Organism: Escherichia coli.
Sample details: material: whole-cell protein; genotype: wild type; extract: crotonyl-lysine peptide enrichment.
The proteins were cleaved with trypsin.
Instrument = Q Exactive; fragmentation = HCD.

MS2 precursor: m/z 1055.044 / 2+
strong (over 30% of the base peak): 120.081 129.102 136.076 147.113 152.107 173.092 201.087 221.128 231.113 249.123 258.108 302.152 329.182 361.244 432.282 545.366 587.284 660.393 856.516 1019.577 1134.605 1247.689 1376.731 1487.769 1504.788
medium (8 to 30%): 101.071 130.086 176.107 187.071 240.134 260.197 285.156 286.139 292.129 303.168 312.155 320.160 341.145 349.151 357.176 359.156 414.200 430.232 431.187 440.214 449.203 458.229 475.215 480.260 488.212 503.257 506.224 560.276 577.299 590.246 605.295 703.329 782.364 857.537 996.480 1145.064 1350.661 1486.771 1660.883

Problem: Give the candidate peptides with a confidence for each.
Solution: FTAEGVQEIDYK[Crotonyl]DIATLK, probability 99%

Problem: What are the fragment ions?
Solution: 101.07 -> immonium Q, 120.08 -> immonium F, 129.10 -> y1-H2O, 130.09 -> y1-NH3, 136.08 -> immonium Y, 147.11 -> y1, 173.09 -> int TA, 187.07 -> int EG, 201.09 -> int AE, 221.13 -> a2, 231.11 -> b2-H2O, 249.12 -> b2, 258.11 -> int QE, 260.20 -> y2, 285.16 -> int GVQ, 286.14 -> int EGV, 302.15 -> b3-H2O, 312.16 -> int K[Crotonyl]D, 320.16 -> b3, 357.18 -> int VQE, 359.16 -> int TAEG, 361.24 -> y3, 414.20 -> int EGVQ, 432.28 -> y4, 449.20 -> b4, 475.22 -> int DYK[Crotonyl], 488.21 -> b5-H2O, 506.22 -> b5, 545.37 -> y5, 577.30 -> a6, 587.28 -> b6-H2O, 590.25 -> int DYK[Crotonyl]D, 605.30 -> b6, 660.39 -> y6, 856.52 -> y7, 1019.58 -> y8, 1134.61 -> y9, 1247.69 -> y10, 1376.73 -> y11, 1486.77 -> y12-H2O, 1487.77 -> y12-NH3, 1504.79 -> y12, 1660.88 -> y14